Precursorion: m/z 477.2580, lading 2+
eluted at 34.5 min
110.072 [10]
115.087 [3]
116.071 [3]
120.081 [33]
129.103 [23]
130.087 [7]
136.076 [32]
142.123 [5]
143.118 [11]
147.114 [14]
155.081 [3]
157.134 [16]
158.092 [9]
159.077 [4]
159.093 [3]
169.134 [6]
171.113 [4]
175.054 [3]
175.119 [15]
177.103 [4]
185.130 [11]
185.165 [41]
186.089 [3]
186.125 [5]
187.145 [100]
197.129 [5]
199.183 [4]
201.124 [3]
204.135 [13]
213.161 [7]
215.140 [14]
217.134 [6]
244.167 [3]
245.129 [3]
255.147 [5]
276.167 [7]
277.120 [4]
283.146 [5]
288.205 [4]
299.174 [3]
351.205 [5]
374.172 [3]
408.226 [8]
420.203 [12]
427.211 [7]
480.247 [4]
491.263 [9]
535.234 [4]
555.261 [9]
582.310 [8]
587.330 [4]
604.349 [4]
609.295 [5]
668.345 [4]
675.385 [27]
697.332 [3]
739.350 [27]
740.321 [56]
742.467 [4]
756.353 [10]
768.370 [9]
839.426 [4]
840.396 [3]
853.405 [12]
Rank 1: TLAIM[Oxidation]GFGK
Confidence in the match: 65%
Next best: TIAIM[Oxidation]GFGK (prob. 30%)
Observed mass: 952.501 Da
Peak labels, assuming the first:
| m/z | ion |
|---|---|
| 120.081 | imm(F) |
| 129.103 | y1-H2O |
| 130.087 | y1-NH3 |
| 147.114 | y1 |
| 186.125 | y2-H2O |
| 187.145 | a2 |
| 197.129 | b2-H2O |
| 204.135 | y2 |
| 215.140 | b2 |
| 351.205 | y3 |
| 408.226 | y4 |
| 491.263 | y5-CH4SO |
| 555.261 | y5 |
| 604.349 | y6-CH4SO |
| 668.345 | y6 |
| 675.385 | y7-CH4SO |

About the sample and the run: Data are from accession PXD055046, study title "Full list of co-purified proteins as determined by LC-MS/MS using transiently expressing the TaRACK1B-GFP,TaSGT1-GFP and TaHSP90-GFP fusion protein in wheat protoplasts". The specimen is from Triticum aestivum. Conditions of this sample: material: protoplasts; genotype: transient expression of TaSGT1-GFP; treatment: bait TaSGT1-GFP; time: 16 h after transfection; extract: immunoprecipitation eluate. Digestion: trypsin. Tandem mass spectra were obtained by HCD.